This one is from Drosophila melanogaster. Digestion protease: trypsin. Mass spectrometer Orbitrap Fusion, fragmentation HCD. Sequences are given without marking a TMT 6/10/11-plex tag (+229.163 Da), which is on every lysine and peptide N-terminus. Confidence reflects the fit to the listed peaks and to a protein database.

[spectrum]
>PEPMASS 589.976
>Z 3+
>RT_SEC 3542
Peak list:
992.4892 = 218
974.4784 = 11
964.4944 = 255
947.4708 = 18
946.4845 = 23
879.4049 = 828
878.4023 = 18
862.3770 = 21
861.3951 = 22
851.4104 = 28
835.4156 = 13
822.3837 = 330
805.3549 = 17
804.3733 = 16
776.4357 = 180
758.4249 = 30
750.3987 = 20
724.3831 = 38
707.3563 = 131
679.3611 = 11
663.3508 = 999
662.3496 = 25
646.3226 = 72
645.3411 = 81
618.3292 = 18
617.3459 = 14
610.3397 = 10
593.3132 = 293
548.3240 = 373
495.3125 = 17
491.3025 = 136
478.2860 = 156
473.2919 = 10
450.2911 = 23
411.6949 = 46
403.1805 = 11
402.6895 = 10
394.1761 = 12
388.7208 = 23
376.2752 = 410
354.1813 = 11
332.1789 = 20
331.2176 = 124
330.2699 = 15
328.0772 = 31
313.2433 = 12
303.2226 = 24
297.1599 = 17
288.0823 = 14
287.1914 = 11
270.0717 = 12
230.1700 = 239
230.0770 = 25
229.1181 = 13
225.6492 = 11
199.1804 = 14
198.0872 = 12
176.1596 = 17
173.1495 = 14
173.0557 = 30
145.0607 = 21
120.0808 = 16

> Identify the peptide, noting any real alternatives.
* TFDNDGLIDGDK (99%)

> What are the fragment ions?
120.0808 = imm F; 145.0607 = int(DG-CO); 173.0557 = int(DG); 229.1181 = int(ID); 230.0770 = int(DN); 230.1700 = cleaved tag; 288.0823 = int(DGD); 303.2226 = a1; 331.2176 = b1; 332.1789 = y4 2+; 376.2752 = y1; 388.7208 = y5 2+; 450.2911 = a2; 473.2919 = y2-H2O; 478.2860 = b2; 491.3025 = y2; 548.3240 = y3; 593.3132 = b3; 645.3411 = y4-H2O; 646.3226 = y4-NH3; 663.3508 = y4; 679.3611 = a4; 707.3563 = b4; 758.4249 = y5-H2O; 776.4357 = y5; 804.3733 = b5-H2O; 805.3549 = b5-NH3; 822.3837 = b5; 851.4104 = a6; 861.3951 = b6-H2O; 862.3770 = b6-NH3; 879.4049 = b6; 964.4944 = a7; 974.4784 = b7-H2O; 992.4892 = b7

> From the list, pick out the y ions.
y1, y2, y3, y4 and y5.

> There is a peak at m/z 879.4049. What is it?
The identity of the m/z 879.4049 peak is b6: the first 6 residues (TFDNDG), charge 1+.